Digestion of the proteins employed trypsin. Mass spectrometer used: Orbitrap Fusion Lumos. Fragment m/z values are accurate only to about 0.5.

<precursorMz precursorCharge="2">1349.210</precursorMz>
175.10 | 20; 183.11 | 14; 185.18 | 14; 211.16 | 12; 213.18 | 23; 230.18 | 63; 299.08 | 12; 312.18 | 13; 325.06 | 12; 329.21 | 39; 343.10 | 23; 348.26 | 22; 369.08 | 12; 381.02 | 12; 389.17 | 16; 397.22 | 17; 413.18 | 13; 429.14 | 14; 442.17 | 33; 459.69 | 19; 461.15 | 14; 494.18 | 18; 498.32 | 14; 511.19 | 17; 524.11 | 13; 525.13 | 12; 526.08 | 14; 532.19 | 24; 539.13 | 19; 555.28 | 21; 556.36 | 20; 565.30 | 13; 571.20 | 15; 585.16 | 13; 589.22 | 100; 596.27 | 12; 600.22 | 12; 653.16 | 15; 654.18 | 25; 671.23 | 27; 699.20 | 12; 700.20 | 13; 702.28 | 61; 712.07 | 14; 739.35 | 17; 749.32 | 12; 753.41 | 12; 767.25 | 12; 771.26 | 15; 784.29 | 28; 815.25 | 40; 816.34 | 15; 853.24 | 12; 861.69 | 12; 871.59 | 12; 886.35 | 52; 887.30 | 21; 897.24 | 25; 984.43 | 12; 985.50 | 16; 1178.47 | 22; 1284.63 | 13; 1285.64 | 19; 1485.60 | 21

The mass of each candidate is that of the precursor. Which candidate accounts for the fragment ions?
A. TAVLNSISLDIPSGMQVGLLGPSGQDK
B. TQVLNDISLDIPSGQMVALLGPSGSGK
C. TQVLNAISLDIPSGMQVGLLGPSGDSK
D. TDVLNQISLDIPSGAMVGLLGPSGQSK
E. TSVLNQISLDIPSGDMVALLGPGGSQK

Answer: B, TQVLNDISLDIPSGQMVALLGPSGSGK.

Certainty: 99%
What each peak is:
230.18  b2
312.18  b3-NH3
329.21  b3
348.26  y4
442.17  b4
532.19  y6
539.13  b5-NH3
571.20  y7-H2O
589.22  y7
653.16  b6-H2O
654.18  b6-NH3
671.23  b6
702.28  y8
767.25  b7-NH3
784.29  b7
815.25  y9
816.34  y9 M+1
853.24  b8-H2O
871.59  b8
886.35  y10
887.30  y10 M+1
984.43  b9
985.50  y11
1284.63  y14-NH3
1485.60  y16